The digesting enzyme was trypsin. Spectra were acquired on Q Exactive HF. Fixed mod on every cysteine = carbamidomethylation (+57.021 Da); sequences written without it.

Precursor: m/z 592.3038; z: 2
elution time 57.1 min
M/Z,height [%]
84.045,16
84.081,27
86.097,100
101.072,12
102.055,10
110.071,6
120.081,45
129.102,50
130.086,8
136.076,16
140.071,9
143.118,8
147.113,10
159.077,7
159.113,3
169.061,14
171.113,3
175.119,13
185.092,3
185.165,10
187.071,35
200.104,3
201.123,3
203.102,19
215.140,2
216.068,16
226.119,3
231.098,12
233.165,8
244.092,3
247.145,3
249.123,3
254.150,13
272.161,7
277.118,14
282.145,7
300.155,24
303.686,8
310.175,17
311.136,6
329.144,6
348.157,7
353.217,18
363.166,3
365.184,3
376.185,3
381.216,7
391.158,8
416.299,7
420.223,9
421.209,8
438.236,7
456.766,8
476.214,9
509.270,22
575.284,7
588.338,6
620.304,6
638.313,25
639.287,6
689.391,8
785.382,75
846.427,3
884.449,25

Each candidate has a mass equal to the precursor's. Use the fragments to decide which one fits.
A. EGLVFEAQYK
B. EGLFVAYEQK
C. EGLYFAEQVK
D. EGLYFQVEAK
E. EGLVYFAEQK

A, i.e. EGLVFEAQYK. Count of matched b and y ions: 9 for A, 5 for B, 4 for C, 4 for D and 5 for E.

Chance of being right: 99%
Matched peaks:
immonium E-18: 84.045
immonium K-17: 84.081
immonium L/I: 86.097
immonium Q: 101.072
a1: 102.055
immonium F: 120.081
y1-18: 129.102
y1-17: 130.086
immonium Y: 136.076
int. GL-28: 143.118
y1: 147.113
a2: 159.077
b2-18: 169.061
int. GL: 171.113
b2: 187.071
int. AQ: 200.104
int. VF: 247.145
int. FE-28: 249.123
a3: 272.161
int. FE: 277.118
b3-18: 282.145
b3: 300.155
y2: 310.175
int. EAQ-18: 311.136
int. EAQ: 329.144
int. FEA: 348.157
int. AQY: 363.166
int. VFE: 376.185
b4-18: 381.216
y3-18: 420.223
y3-17: 421.209
y3: 438.236
int. FEAQ: 476.214
y4: 509.270
y5-18: 620.304
y5: 638.313
y6: 785.382
y7: 884.449